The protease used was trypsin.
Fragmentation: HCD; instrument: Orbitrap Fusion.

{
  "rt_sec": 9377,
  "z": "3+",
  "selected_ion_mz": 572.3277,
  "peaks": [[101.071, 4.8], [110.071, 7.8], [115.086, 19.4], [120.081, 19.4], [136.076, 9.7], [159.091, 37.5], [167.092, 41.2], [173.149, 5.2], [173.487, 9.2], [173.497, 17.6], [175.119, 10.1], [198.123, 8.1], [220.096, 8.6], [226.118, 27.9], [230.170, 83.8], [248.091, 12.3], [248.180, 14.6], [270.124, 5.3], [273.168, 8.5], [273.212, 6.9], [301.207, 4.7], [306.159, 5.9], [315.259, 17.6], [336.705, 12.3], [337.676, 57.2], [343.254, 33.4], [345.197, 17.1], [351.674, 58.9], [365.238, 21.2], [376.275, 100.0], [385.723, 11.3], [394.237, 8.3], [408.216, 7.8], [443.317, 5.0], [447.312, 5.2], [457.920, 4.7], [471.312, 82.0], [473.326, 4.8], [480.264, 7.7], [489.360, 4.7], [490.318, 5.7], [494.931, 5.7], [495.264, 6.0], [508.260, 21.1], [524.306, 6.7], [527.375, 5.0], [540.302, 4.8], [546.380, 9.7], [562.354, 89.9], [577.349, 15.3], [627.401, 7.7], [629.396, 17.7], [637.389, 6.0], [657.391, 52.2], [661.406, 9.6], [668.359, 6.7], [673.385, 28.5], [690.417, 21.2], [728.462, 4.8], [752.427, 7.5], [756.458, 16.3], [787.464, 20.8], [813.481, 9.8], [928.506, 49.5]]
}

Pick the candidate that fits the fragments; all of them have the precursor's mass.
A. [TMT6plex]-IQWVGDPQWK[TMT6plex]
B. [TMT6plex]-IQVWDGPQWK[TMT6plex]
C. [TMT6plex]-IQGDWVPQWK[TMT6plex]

Option A. How many b and y ions does each candidate match? 12 for A, 10 for B and 8 for C.

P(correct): 99%
Marked peaks:
101.071: imm Q
159.091: imm W
198.123: PQ-CO internal
226.118: PQ internal
230.170: tag ion
273.168: y2-NH3^2
315.259: a1
343.254: b1
376.275: y1
385.723: y4-NH3^2
394.237: y4^2
443.317: a2
471.312: b2
480.264: y6^2
562.354: y2
629.396: a3
657.391: b3
673.385: y3-NH3
690.417: y3
728.462: a4
756.458: b4
787.464: y4
813.481: b5
928.506: b6